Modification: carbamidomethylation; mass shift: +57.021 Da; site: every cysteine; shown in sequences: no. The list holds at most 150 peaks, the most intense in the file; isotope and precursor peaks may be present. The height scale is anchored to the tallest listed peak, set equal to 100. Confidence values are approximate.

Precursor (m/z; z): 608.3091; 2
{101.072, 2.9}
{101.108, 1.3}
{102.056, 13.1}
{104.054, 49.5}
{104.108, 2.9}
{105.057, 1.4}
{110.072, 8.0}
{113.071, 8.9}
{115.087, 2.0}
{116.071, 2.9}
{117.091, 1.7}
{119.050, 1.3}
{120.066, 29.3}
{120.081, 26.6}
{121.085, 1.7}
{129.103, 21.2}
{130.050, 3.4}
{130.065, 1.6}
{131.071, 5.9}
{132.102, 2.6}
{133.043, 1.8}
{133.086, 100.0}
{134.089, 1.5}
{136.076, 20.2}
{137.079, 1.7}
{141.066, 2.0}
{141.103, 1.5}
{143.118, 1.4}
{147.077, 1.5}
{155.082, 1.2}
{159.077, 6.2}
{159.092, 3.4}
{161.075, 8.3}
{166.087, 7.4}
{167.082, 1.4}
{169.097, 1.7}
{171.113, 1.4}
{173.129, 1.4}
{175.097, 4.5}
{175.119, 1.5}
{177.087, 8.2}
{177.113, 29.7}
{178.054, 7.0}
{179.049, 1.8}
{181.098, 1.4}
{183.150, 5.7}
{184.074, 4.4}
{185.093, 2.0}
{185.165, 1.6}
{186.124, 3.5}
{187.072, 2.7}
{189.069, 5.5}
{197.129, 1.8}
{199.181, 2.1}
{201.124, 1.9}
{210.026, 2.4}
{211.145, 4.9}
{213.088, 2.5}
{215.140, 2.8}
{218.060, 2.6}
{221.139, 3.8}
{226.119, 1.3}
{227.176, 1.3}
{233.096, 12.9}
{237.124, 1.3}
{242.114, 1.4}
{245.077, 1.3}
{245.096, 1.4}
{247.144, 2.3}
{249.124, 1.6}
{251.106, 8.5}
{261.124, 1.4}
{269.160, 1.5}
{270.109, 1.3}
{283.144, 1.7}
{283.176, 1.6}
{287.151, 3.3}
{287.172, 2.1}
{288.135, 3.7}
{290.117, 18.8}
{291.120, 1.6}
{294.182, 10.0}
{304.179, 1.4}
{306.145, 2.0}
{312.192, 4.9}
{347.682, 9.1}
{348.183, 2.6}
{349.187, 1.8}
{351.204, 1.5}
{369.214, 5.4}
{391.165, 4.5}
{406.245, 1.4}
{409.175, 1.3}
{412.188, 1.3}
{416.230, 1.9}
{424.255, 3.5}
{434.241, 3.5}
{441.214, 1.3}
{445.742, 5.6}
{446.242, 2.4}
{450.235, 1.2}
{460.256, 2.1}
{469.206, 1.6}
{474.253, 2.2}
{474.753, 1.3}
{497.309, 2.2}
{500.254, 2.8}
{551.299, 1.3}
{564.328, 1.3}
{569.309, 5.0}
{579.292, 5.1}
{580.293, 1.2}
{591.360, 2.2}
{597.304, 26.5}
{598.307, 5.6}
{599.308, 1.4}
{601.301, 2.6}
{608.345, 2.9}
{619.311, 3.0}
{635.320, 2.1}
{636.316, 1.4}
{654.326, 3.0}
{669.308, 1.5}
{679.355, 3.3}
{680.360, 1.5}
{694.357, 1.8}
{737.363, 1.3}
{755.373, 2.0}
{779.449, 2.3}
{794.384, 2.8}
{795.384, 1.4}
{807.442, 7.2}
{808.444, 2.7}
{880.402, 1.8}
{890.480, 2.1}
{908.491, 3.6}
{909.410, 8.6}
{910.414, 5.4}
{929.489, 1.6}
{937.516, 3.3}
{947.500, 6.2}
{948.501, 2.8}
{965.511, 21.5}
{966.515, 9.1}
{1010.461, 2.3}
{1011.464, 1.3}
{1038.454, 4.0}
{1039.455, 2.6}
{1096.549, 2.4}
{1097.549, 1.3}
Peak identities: a1 101.108 | y1-H2O 102.056 | Imm-M 104.054 | Imm-M iso1 105.057 | y1 120.066 | Imm-F 120.081 | Imm-F iso1 121.085 | Imm-Y 136.076 | Imm-Y iso1 137.079 | int GT-H2O 141.066 | int GT 159.077 | int GM-CO 161.075 | b2-NH3 169.097 | int PL-CO 183.150 | b2 186.124 | int GM 189.069 | int LT-H2O 197.129 | int PL 211.145 | int LT 215.140 | y2-H2O 233.096 | int TF 249.124 | y2 251.106 | int YP 261.124 | b3-H2O 269.160 | b3 287.172 | int GTF-H2O 288.135 | y3-H2O 290.117 | y3-H2O iso1 291.120 | int PLT-H2O 294.182 | int GTF 306.145 | int PLT 312.192 | b6²⁺ 347.682 | b6²⁺ iso1 348.183 | int PLTG 369.214 | y4-H2O 391.165 | a4 406.245 | y4 409.175 | int TFY 412.188 | b4-H2O 416.230 | b4 434.241 | b8-H2O²⁺ 445.742 | b8-H2O²⁺ iso1 446.242 | int GTFY 469.206 | b9-H2O²⁺ 474.253 | b9-H2O²⁺ iso1 474.753 | int PLTGM 500.254 | a5 569.309 | b5-H2O 579.292 | b5-H2O iso1 580.293 | b5 597.304 | b5 iso1 598.307 | b5 iso2 599.308 | y6-H2O 601.301 | y6 619.311 | b6 694.357 | a7 779.449 | b7 807.442 | b7 iso1 808.444 | b8-H2O 890.480 | b8 908.491 | a9 937.516 | b9-H2O 947.500 | b9-H2O iso1 948.501 | b9 965.511 | b9 iso1 966.515 | b10 1096.549 | b10 iso1 1097.549
Proposed peptides:
1. KGTFYPLTGMT 99%
Calculated mass: 1214.6005 Da
Precursor mass error: +2.5 ppm
Share of listed intensity explained: 54%
Order taken from the database: K1-G2

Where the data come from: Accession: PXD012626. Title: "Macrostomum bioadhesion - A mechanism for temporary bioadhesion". In terms of species, the sample is from Macrostomum lignano. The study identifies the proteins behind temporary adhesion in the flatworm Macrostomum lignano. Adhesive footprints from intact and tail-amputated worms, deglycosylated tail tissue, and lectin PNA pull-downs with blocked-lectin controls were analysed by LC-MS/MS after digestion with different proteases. The sample: strain: DV1; material: tail tissue; extract: deglycosylated. For digestion, Lys-N was used. Acquisition details: instrument Q Exactive, fragmentation HCD.